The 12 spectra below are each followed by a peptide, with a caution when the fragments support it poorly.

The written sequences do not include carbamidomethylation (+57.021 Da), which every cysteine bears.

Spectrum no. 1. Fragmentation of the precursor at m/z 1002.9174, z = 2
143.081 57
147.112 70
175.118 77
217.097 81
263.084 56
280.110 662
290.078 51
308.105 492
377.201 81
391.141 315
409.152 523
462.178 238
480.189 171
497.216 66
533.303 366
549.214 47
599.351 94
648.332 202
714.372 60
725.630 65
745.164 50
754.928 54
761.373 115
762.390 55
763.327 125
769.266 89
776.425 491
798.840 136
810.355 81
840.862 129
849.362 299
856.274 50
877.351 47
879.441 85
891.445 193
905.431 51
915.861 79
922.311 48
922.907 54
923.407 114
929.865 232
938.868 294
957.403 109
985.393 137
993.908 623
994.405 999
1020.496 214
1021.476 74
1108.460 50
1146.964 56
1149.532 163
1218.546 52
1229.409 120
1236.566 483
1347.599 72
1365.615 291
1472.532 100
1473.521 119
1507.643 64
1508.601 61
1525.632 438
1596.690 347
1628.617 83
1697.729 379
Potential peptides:
1. CFTACESEEDKDRTEK, secure
Matched intensity: 83%; Bonds covered: 14 of 15; Source protein: Leukocyte receptor cluster member 8 homolog (Leng8, Q8CBY3); Protein's organism: Mus musculus; Neutral mass: 2003.820 Da; Stretches of unproven order: T14-E15
Identified fragments: 147.112 (y1), 280.110 (a2), 290.078 (CE internal), 308.105 (b2), 377.201 (y3), 391.141 (b3-H2O), 409.152 (b3), 462.178 (b4-H2O), 480.189 (b4), 533.303 (y4), 648.332 (y5), 763.327 (y12 2+), 769.266 (b6), 776.425 (y6), 798.840 (y13 2+), 840.862 (y14-NH3 2+), 849.362 (y14 2+), 891.445 (y7), 922.907 (y15 2+), 923.407 (y15 2+ iso1), 929.865 (b15 2+), 993.908 (prec-H2O 2+), 994.405 (prec-NH3 2+), 1020.496 (y8), 1149.532 (y9), 1218.546 (y10-H2O), 1229.409 (b10), 1236.566 (y10), 1347.599 (y11-H2O), 1365.615 (y11), 1472.532 (b12), 1473.521 (b12 iso1), 1507.643 (y12-H2O), 1508.601 (y12-NH3), 1525.632 (y12), 1596.690 (y13), 1628.617 (b13), 1697.729 (y14)

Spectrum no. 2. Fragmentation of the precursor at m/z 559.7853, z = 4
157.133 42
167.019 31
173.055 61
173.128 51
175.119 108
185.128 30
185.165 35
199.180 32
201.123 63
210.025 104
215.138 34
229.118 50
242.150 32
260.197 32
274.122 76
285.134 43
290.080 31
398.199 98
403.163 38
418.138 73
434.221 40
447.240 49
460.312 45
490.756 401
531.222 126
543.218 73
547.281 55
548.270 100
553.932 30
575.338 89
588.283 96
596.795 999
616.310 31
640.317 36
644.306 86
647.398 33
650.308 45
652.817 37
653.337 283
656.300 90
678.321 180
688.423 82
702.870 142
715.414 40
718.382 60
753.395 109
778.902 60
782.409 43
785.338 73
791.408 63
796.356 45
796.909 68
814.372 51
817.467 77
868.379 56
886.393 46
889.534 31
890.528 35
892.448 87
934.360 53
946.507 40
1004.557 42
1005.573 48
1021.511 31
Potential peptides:
1. LCEQLSTVIPDSHVYYRR, secure
Matched intensity: 59%; Bonds covered: 12 of 17; Source protein: Ribosome production factor 1 (Rpf1, Q7TND5); Protein's organism: Mus musculus; Neutral mass: 2235.112 Da; Stretches of unproven order: L1-C2, H13-R17
Identified fragments: 173.128 (LS-CO internal), 175.119 (y1), 201.123 (LS internal), 242.150 (QL internal), 274.122 (b2), 290.080 (CE internal), 398.199 (y9 3+), 403.163 (b3), 418.138 (CEQ internal), 447.240 (y6 2+), 490.756 (y7 2+), 531.222 (b4), 548.270 (y8 2+), 588.283 (y9-NH3 2+), 596.795 (y9 2+), 616.310 (a5), 640.317 (y4-NH3), 644.306 (b5), 653.337 (y10 2+), 702.870 (y11 2+), 753.395 (y12 2+), 796.909 (y13 2+), 814.372 (b7-H2O)

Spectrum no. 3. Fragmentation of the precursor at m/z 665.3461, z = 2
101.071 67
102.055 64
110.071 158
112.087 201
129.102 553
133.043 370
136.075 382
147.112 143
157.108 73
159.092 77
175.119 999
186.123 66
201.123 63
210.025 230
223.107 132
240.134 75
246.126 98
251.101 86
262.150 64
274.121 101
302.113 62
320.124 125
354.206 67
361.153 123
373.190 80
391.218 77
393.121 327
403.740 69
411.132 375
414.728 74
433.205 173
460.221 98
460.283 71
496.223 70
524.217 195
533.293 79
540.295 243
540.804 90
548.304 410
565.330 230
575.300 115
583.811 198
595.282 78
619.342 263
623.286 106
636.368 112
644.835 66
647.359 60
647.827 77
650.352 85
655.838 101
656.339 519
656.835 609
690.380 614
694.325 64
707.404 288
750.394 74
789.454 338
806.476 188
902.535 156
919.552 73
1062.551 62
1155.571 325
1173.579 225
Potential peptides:
1. YSCLVAAPHRR, secure
Matched intensity: 79%; Bonds covered: 8 of 10; Source protein: DNA-directed RNA polymerase I subunit RPA43 (Polr1f, Q78WZ7); Protein's organism: Mus musculus; Neutral mass: 1328.678 Da; Stretches of unproven order: P8-R10
Identified fragments: 110.071 (imm(H)), 112.087 (imm(R-NH3)), 133.043 (imm(C(cam))), 136.075 (imm(Y)), 157.108 (y1-H2O), 175.119 (y1), 223.107 (a2), 240.134 (AAP internal), 246.126 (CL-CO internal), 251.101 (b2), 274.121 (CL internal), 354.206 (y6 2+), 361.153 (SCL internal), 373.190 (CLV internal), 391.218 (PHR internal), 393.121 (b3-H2O), 403.740 (y7 2+), 411.132 (b3), 460.221 (SCLV internal), 460.283 (y8 2+), 496.223 (a4), 524.217 (b4), 540.295 (y9 2+), 540.804 (y9 2+ iso1), 548.304 (y4-NH3), 565.330 (y4), 575.300 (y10-NH3 2+), 583.811 (y10 2+), 595.282 (a5), 619.342 (y5-NH3), 623.286 (b5), 636.368 (y5), 656.339 (prec-H2O 2+), 656.835 (prec-NH3 2+), 690.380 (y6-NH3), 694.325 (b6), 707.404 (y6), 789.454 (y7-NH3), 806.476 (y7), 902.535 (y8-NH3), 919.552 (y8), 1062.551 (y9-NH3), 1155.571 (b10)

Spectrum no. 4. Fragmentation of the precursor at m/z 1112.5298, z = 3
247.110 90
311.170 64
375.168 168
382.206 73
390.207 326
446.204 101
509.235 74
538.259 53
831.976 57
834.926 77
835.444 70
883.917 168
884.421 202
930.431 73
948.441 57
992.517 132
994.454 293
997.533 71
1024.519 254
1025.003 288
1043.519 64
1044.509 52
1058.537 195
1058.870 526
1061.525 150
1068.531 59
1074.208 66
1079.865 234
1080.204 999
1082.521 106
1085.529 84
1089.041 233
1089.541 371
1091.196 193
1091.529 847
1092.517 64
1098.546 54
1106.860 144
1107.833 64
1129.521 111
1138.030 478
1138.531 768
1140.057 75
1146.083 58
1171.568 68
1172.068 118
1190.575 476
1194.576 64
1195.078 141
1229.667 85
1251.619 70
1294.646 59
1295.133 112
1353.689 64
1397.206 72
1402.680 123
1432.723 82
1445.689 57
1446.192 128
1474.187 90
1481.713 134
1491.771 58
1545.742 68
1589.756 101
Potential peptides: unidentified
Neutral mass: 3334.568 Da

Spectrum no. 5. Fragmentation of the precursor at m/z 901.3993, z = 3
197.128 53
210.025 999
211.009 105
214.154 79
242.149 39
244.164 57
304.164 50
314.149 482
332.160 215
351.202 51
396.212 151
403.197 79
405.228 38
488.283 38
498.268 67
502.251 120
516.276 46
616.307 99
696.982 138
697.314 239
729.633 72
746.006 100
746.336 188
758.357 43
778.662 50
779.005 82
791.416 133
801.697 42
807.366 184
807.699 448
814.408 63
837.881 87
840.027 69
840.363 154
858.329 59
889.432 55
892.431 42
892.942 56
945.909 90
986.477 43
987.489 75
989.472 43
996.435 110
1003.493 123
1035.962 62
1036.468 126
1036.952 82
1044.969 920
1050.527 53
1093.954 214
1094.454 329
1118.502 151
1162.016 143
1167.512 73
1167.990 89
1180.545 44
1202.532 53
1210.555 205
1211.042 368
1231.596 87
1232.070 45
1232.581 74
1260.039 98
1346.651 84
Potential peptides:
1. ALPSFPTSECVS(ph)DVEPDTREMVR, probable
2. ALPSFPTS(ph)ECVSDVEPDTREMVR, outside chance
Positional isomers that this scan does not fully resolve.
Matched intensity: 57%; Bonds covered: 7 of 22; Source protein: ATP-dependent RNA helicase DDX54 (Ddx54, Q8K4L0); Protein's organism: Mus musculus; Neutral mass: 2701.176 Da; Stretches of unproven order: A1-L2, P3-F5, P6-S12, V14-E15, P16-D17, T18-E20, M21-R23
Identified fragments for the first candidate: 314.149 (PSF-H2O internal), 332.160 (PSF internal), 351.202 (b4-H2O), 396.212 (y6 2+), 405.228 (y3), 488.283 (a5), 498.268 (b5-H2O), 502.251 (y8 2+), 516.276 (b5), 616.307 (y10 2+), 791.416 (y6), 837.881 (y14-H3PO4 2+), 840.027 (y21 3+), 840.363 (y21 3+ iso1), 889.432 (y7-NH3), 945.909 (y16-H3PO4 2+), 986.477 (y8-NH3), 996.435 (y17-H3PO4 2+), 1003.493 (y8), 1035.962 (b19-H3PO4 2+), 1036.468 (b19-H3PO4 2+ iso1), 1036.952 (b19-H3PO4 2+ iso2), 1044.969 (y18-H3PO4 2+), 1093.954 (y18 2+), 1094.454 (y18 2+ iso1), 1118.502 (y19-H3PO4 2+), 1162.016 (y20-H3PO4 2+), 1210.555 (y21-H3PO4 2+), 1211.042 (y21-H3PO4 2+ iso1), 1231.596 (y10), 1232.581 (y10 iso1), 1346.651 (y11)

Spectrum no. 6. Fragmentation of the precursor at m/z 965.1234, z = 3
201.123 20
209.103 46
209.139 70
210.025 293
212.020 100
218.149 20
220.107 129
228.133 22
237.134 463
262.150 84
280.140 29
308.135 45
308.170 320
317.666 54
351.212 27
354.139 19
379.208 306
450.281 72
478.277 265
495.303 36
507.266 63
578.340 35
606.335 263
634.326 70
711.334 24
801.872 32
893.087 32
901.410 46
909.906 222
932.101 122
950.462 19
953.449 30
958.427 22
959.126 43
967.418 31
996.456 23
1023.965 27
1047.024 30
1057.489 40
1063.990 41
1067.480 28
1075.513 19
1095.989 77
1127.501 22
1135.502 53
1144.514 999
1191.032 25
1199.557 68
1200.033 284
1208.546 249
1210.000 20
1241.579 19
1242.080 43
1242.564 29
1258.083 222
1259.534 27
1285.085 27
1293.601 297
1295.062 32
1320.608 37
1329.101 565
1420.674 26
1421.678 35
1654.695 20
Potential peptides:
1. VHAAVQPGSLDSESGIFACAFDRSESR, secure
Matched intensity: 74%; Bonds covered: 15 of 26; Source protein: Pleiotropic regulator 1 (Plrg1, Q922V4); Protein's organism: Mus musculus; Neutral mass: 2892.348 Da; Stretches of unproven order: S12-E13, S14-A18, C19-D22, R23-E25, S26-R27
Identified fragments: 201.123 (SL internal), 209.103 (HA internal), 209.139 (a2), 228.133 (VQ internal), 237.134 (b2), 262.150 (y2), 280.140 (HAA internal), 308.170 (b3), 317.666 (y5 2+), 351.212 (a4), 379.208 (b4), 450.281 (a5), 478.277 (b5), 578.340 (a6), 606.335 (b6), 634.326 (y5), 801.872 (y14 2+), 909.906 (y16 2+), 932.101 (y26 3+), 959.126 (prec-H2O 3+), 967.418 (y17 2+), 1023.965 (y18 2+), 1063.990 (b21-H2O 2+), 1067.480 (y19 2+), 1095.989 (y20 2+), 1127.501 (y9), 1135.502 (y21-H2O 2+), 1144.514 (y21 2+), 1199.557 (b23-H2O 2+), 1258.083 (y23 2+), 1285.085 (y24-NH3 2+), 1293.601 (y24 2+), 1320.608 (y25-NH3 2+), 1329.101 (y25 2+)

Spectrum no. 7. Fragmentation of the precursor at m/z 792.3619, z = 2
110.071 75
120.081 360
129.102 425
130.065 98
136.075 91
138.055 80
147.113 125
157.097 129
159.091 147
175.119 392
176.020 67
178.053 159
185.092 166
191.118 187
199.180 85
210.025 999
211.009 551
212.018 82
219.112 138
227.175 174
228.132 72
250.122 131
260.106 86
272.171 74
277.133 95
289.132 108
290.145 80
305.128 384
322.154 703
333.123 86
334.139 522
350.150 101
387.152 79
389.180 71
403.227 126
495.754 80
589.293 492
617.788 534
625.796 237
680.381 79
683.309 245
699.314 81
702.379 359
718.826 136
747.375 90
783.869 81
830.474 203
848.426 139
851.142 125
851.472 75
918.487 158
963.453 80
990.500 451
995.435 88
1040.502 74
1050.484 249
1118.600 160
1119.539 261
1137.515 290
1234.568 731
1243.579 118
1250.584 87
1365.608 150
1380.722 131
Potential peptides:
1. FADMECKLGEIDR, secure
Matched intensity: 35%; Bonds covered: 11 of 12; Source protein: Pre-mRNA-splicing factor SYF1 (Xab2, Q9DCD2); Protein's organism: Mus musculus; Neutral mass: 1582.709 Da; Stretches of unproven order: G9-E10
Identified fragments: 120.081 (imm(F)), 175.119 (y1), 191.118 (a2), 219.112 (b2), 290.145 (y2), 334.139 (b3), 403.227 (y3), 495.754 (y8 2+), 589.293 (y5), 625.796 (y10 2+), 683.309 (y11 2+), 702.379 (y6), 718.826 (y12 2+), 830.474 (y7), 990.500 (y8), 995.435 (b8), 1119.539 (y9), 1250.584 (y10), 1365.608 (y11)

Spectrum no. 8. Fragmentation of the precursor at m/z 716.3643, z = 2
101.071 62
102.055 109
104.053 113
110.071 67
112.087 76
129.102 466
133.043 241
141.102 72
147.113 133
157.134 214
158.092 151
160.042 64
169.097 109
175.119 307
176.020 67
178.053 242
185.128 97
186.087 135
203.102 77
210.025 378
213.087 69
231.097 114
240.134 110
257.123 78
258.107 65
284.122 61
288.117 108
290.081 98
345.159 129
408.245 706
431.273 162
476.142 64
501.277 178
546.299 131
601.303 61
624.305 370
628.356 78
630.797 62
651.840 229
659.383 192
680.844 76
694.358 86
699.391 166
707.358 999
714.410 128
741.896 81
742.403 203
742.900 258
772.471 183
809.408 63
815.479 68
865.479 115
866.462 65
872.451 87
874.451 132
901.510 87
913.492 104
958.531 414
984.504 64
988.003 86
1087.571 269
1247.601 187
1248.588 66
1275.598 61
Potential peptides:
1. ALCEGEIIDKQR, secure
Matched intensity: 45%; Bonds covered: 10 of 11; Source protein: Structural maintenance of chromosomes protein 5 (Smc5, Q8CG46); Protein's organism: Mus musculus; Neutral mass: 1430.714 Da; Stretches of unproven order: K10-Q11
Identified fragments: 101.071 (imm(Q)), 102.055 (imm(E)), 112.087 (imm(R-NH3)), 133.043 (imm(C(cam))), 157.134 (a2), 158.092 (y1-NH3), 175.119 (y1), 185.128 (b2), 345.159 (b3), 431.273 (y3), 476.142 (CEGE internal), 546.299 (y4), 624.305 (y10 2+), 659.383 (y5), 680.844 (y11 2+), 707.358 (prec-H2O 2+), 772.471 (y6), 901.510 (y7), 958.531 (y8), 1087.571 (y9), 1247.601 (y10), 1248.588 (y10 iso1)

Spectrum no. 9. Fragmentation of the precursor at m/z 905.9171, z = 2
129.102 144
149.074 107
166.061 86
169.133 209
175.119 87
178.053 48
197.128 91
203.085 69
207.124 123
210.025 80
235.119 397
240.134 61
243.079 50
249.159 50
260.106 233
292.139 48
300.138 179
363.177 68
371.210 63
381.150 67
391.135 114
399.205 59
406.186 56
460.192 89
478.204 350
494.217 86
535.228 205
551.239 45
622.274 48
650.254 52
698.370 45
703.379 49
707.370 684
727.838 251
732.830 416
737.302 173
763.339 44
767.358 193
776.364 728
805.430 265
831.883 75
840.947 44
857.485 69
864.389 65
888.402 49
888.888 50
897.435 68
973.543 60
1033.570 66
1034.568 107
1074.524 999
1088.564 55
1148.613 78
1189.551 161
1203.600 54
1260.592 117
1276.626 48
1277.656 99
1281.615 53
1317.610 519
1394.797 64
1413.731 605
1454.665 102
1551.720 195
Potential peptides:
1. MQPHGADPLTLDECAR, secure
Matched intensity: 55%; Bonds covered: 12 of 15; Source protein: Tuftelin-interacting protein 11 (Tfip11, Q9ERA6); Protein's organism: Mus musculus; Neutral mass: 1809.820 Da; Stretches of unproven order: M1-Q2, P8-L9, C14-A15
Identified fragments: 175.119 (y1), 207.124 (PH-CO internal), 235.119 (PH internal), 243.079 (b2-NH3), 260.106 (b2), 292.139 (PHG internal), 363.177 (QPH internal), 381.150 (HGAD internal), 406.186 (y3), 478.204 (PHGAD internal), 494.217 (b4), 535.228 (y4), 551.239 (b5), 622.274 (b6), 650.254 (y5), 727.838 (y13 2+), 737.302 (b7), 763.339 (y6), 767.358 (y14-H2O 2+), 776.364 (y14 2+), 831.883 (y15-NH3 2+), 864.389 (y7), 1074.524 (y9), 1189.551 (y10), 1260.592 (y11), 1317.610 (y12), 1454.665 (y13), 1551.720 (y14)

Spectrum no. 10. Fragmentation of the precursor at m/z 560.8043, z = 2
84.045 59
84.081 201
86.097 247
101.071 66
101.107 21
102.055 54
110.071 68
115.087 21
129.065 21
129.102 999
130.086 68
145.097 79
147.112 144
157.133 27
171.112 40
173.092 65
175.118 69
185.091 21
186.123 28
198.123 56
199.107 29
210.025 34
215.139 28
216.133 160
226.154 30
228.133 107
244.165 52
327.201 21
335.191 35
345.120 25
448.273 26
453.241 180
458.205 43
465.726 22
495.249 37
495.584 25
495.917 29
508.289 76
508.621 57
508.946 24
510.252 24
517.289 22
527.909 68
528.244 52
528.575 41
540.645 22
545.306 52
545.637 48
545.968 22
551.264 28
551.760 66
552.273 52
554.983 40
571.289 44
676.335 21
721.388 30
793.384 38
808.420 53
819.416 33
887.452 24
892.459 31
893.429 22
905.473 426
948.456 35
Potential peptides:
1. SKPSCIISTK, secure
Matched intensity: 60%; Bonds covered: 7 of 9; Source protein: Holliday junction recognition protein (Hjurp, Q6PG16); Protein's organism: Mus musculus; Neutral mass: 1119.594 Da; Stretches of unproven order: C5-I6, S8-T9
Identified fragments: 84.081 (imm(K-NH3)), 86.097 (imm(L/I)), 101.107 (imm(K)), 129.102 (y1-H2O), 130.086 (y1-NH3), 147.112 (y1), 198.123 (b2-H2O), 199.107 (b2-NH3), 216.133 (b2), 335.191 (y3), 345.120 (PSC internal), 448.273 (y4), 453.241 (y8 2+), 458.205 (PSCI internal), 517.289 (y9 2+), 571.289 (PSCII internal), 721.388 (y6), 808.420 (y7), 905.473 (y8)

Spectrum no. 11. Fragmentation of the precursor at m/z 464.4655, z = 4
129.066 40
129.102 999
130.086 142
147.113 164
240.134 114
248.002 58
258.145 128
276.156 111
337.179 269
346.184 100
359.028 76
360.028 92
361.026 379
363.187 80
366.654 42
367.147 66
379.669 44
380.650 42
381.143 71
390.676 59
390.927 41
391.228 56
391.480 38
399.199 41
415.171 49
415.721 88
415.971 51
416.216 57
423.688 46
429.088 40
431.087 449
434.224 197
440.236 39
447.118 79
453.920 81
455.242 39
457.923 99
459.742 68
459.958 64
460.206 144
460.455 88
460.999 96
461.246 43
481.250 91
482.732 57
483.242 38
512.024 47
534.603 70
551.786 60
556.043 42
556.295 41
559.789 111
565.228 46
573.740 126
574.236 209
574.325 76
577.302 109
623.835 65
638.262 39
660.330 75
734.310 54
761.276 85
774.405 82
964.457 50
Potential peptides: not identified
Neutral mass: 1853.833 Da

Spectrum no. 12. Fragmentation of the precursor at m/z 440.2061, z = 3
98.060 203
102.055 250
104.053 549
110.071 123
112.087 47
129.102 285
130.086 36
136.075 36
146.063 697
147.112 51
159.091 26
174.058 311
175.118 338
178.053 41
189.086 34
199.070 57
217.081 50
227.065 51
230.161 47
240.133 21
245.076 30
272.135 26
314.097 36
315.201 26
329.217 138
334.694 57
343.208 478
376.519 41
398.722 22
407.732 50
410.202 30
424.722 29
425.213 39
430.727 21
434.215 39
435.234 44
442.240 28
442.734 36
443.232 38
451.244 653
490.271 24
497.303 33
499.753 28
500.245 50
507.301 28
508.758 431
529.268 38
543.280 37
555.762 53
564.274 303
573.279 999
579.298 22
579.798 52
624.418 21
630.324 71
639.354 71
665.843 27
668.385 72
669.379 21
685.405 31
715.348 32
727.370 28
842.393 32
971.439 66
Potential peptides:
1. (ac)-MEDSEPERKR, secure
Matched intensity: 75%; Bonds covered: 7 of 9; Source protein: Probable ATP-dependent RNA helicase DDX41 (Ddx41, Q91VN6); Protein's organism: Mus musculus; Neutral mass: 1317.596 Da; Stretches of unproven order: P6-E7, R8-K9
Identified fragments: 102.055 (imm(E)), 104.053 (imm(M)), 112.087 (imm(R-NH3)), 146.063 (a1), 174.058 (b1), 175.118 (y1), 189.086 (SE-CO internal), 199.070 (SE-H2O internal), 217.081 (SE internal), 227.065 (ED-H2O internal), 230.161 (y3 2+), 245.076 (ED internal), 334.694 (y5-NH3 2+), 343.208 (y5 2+), 398.722 (y6-H2O 2+), 407.732 (y6 2+), 442.240 (y7-H2O 2+), 442.734 (y7-NH3 2+), 443.232 (y7-NH3 2+ iso1), 451.244 (y7 2+), 499.753 (y8-H2O 2+), 500.245 (y8-NH3 2+), 508.758 (y8 2+), 564.274 (y9-H2O 2+), 573.279 (y9 2+), 668.385 (y5-NH3), 669.379 (y5-NH3 iso1), 685.405 (y5)

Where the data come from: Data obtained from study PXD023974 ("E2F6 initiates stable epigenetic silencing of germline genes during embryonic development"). Sample species: Mus musculus. Anti-HA microbead immunoprecipitation from 1 mg nuclear extract, SDS elution, methanol/ammonium acetate precipitation, trypsin digestion; nanoLC-MS/MS on EASY-nLC 1000 with Q Exactive Plus, 160 min gradient; Mascot/Proline identification, spectral count quantification. Instrument | Q Exactive Plus.